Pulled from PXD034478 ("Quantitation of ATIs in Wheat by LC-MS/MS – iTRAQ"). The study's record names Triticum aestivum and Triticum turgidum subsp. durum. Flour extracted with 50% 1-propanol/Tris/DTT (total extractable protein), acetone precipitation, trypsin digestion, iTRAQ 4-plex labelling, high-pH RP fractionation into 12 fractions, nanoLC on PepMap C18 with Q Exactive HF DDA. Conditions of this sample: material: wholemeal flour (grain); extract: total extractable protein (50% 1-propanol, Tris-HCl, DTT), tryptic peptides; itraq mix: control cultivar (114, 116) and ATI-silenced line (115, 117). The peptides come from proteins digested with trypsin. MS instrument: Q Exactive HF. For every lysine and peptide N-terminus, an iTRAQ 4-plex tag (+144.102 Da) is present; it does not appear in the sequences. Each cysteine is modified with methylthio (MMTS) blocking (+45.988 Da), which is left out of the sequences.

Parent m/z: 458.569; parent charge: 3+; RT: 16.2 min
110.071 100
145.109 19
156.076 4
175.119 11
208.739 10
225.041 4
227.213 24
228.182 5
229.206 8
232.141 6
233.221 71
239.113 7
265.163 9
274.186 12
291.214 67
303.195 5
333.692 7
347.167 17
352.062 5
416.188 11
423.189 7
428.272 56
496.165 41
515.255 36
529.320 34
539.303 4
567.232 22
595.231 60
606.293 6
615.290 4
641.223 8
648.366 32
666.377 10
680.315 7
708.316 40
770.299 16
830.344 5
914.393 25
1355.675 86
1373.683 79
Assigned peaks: 291.214 y1+; 428.272 y2+; 529.320 y3+; 265.163 y3++; 666.377 y4+; 333.692 y4++; 232.141 b1+; 347.167 b2+; 496.165 b3+; 595.231 b4+; 708.316 b5+; 423.189 b6++; 274.186 y1-NH3+; 648.366 y4-H2O+; 1373.683 p+; 239.113 int HT; 110.071 imm H; 145.109 tag ion
Sequences that fit:
1) SDCVIHTHK (prob. 99%)
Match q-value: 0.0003